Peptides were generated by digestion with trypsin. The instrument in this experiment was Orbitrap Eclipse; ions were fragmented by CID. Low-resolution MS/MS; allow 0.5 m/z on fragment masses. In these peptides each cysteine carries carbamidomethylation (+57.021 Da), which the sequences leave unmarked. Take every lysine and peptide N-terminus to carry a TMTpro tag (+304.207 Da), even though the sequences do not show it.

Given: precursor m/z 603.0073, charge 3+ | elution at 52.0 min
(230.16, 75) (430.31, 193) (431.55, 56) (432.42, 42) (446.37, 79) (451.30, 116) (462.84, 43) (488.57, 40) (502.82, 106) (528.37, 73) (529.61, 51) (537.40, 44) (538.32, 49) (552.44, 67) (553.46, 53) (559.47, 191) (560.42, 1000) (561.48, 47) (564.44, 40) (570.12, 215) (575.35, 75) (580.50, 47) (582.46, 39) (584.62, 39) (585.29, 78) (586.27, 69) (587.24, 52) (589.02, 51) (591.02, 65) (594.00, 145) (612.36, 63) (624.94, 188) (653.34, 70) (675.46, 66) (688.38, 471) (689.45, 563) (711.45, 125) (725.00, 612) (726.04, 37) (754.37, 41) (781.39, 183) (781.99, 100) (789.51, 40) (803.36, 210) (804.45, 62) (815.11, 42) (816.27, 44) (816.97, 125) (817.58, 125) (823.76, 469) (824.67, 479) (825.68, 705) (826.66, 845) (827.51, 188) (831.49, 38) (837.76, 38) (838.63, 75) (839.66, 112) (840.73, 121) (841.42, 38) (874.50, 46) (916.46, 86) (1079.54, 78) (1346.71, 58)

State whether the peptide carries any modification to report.
Nope.

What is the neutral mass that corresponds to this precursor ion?
Take the m/z, subtract 1.00728, multiply what remains by 3, and you get 1806.000 Da.

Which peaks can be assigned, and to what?
560.42 [b7^2] | 725.00 [b10^2] | 689.45 [b9^2] | 688.38 [y6] | 803.36 [y7] | 430.31 [y4] | 559.47 [y5] | 624.94 [b8^2] | 781.39 [b11^2] | 711.45 [b4-17] | 816.97 [b12^2] | 502.82 [b6^2] | 916.46 [y8] | 446.37 [b5^2] | 1079.54 [y9] | 612.36 [b3-17] | 804.45 [y7 iso1] | 1346.71 [y12] | 874.50 [b5-17]

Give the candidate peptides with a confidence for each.
RPAVYIDEEALAR (very high, 99%)

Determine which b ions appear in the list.
b5, b6, b7, b8, b9, b10, b11 and b12.

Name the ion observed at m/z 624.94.
m/z 624.94 represents b8^2, namely the first 8 residues (RPAVYIDE), charge 2+.

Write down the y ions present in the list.
y4, y5, y6, y7, y8, y9 and y12.